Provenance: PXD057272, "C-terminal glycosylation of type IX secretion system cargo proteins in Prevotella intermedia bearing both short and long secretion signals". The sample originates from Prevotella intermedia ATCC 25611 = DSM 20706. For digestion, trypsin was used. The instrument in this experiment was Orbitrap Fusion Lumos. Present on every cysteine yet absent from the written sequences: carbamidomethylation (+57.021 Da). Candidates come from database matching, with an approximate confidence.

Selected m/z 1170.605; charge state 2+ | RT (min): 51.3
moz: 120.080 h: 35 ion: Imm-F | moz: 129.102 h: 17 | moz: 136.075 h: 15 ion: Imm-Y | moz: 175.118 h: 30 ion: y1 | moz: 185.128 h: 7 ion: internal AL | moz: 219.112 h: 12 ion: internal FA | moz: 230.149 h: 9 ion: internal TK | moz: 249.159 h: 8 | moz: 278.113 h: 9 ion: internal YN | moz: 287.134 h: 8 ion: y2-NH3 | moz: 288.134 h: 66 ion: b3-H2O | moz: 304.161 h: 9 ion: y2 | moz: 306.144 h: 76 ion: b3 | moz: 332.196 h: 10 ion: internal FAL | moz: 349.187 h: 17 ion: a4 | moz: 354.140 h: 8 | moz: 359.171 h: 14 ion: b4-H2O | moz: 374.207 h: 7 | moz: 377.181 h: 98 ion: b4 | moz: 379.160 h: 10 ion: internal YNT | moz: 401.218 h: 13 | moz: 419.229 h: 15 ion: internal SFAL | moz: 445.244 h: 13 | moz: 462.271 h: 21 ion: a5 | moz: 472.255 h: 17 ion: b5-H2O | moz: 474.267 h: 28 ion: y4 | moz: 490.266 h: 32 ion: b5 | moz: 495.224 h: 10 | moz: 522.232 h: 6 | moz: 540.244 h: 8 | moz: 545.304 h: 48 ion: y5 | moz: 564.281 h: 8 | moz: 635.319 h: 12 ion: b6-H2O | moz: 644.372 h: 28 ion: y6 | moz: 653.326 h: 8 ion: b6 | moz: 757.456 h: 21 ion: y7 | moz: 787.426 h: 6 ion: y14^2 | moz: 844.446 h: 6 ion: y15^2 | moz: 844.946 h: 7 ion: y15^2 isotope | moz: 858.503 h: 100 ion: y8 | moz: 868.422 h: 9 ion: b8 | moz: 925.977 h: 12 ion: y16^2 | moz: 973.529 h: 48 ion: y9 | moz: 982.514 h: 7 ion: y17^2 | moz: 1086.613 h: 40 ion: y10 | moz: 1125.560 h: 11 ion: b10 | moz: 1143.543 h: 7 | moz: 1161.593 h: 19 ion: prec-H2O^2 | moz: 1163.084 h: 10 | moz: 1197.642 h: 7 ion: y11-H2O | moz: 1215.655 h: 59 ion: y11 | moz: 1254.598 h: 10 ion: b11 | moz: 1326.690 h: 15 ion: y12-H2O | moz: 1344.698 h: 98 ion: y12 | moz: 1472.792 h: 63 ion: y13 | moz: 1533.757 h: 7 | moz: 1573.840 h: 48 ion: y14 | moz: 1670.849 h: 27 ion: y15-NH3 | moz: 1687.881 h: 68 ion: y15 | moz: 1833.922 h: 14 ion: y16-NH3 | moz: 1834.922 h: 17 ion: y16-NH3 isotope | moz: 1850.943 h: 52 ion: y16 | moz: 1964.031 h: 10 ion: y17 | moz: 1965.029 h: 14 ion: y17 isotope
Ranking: {"ASFALYNTKEEIDTLVAGIER": "confident"}
Chemical formula: C104H166N26O35 | Calculated monoisotopic mass: 2339.2009 Da | Matched intensity: 92% | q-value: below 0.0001 | Measured neutral mass: 2339.195 Da